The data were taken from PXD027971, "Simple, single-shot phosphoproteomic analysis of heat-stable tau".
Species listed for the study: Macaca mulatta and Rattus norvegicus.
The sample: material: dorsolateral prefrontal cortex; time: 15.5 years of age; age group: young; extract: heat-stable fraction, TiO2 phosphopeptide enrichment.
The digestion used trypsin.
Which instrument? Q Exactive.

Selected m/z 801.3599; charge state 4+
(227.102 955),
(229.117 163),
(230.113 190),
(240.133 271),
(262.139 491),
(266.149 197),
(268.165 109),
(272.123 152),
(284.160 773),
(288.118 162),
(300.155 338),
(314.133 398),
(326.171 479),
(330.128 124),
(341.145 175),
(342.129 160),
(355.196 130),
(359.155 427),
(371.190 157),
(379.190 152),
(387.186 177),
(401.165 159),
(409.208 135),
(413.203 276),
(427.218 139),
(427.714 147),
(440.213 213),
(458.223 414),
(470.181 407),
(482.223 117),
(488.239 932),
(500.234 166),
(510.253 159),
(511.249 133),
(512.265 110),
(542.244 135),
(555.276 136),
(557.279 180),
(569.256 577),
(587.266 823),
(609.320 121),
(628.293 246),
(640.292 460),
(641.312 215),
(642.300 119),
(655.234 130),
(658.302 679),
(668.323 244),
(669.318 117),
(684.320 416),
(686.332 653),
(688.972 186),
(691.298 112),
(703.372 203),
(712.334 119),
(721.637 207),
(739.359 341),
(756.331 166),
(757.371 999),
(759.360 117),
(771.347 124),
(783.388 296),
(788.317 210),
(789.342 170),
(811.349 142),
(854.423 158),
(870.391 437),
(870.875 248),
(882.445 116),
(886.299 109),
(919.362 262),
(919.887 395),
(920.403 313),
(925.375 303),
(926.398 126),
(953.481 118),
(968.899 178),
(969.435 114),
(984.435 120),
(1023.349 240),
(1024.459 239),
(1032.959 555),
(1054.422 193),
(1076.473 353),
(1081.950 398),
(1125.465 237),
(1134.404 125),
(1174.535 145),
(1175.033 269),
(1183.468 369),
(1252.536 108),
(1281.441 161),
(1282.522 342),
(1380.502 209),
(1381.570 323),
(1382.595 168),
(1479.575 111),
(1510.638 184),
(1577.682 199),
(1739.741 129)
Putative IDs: {"VSAEAEVAPVSPEVTQEVVEEHC[Carbamidomethyl]AS[Phospho]PEDK": 0.99}
PTMs: carbamidomethylation on C23 and phosphorylation on S25 | Error: +1.4 ppm | Share of listed intensity explained: 71% | Cleavages seen: 18 of 28 | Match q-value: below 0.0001 | Measured neutral mass: 3201.410 Da | Order taken from the database: V1-E4, P12-E13, T15-E17, C23-A24, P26-E27, D28-K29
Fragment annotation:
* 227.10 = internal PE
* 229.12 = internal EV
* 230.11 = internal TQ
* 240.13 = b3-18
* 262.14 = y2
* 266.15 = internal PVS-18
* 268.17 = internal VAP
* 272.12 = internal AEA
* 284.16 = internal PVS
* 288.12 = internal SAE
* 300.16 = internal AEV
* 314.13 = internal SPE
* 326.17 = internal PEV
* 330.13 = internal EAE
* 341.15 = internal TQE-18
* 342.13 = internal PED
* 355.20 = internal APVS
* 359.16 = internal TQE
* 371.19 = internal AEVA
* 387.19 = b4
* 401.17 = internal AEAE
* 413.20 = internal VSPE
* 427.22 = internal PEVT
* 440.21 = b5-18
* 458.22 = b5
* 488.24 = y4
* 510.25 = internal PVSPE
* 555.28 = internal PEVTQ
* 569.26 = b6-18
* 587.27 = b6
* 609.32 = internal PVSPEV
* 628.29 = y6-98
* 655.23 = y5
* 668.32 = b7-18
* 684.32 = internal PEVTQE
* 686.33 = b7
* 691.30 = y12-98^2
* 721.64 = y18^3
* 739.36 = b8-18
* 757.37 = b8
* 788.32 = y7-98
* 854.42 = b9
* 886.30 = y7
* 919.36 = y15^2
* 925.38 = y8-98
* 953.48 = b10
* 968.90 = y16^2
* 984.44 = y17-98^2
* 1023.35 = y8
* 1032.96 = y18-98^2
* 1054.42 = y9-98
* 1076.47 = y19-98^2
* 1081.95 = y18^2
* 1125.47 = y19^2
* 1174.54 = y21-98^2
* 1175.03 = y21-98^2 iso1
* 1183.47 = y10-98
* 1281.44 = y10
* 1282.52 = y11-98
* 1380.50 = y11
* 1479.58 = y12
* 1510.64 = y13-98
* 1739.74 = y15-98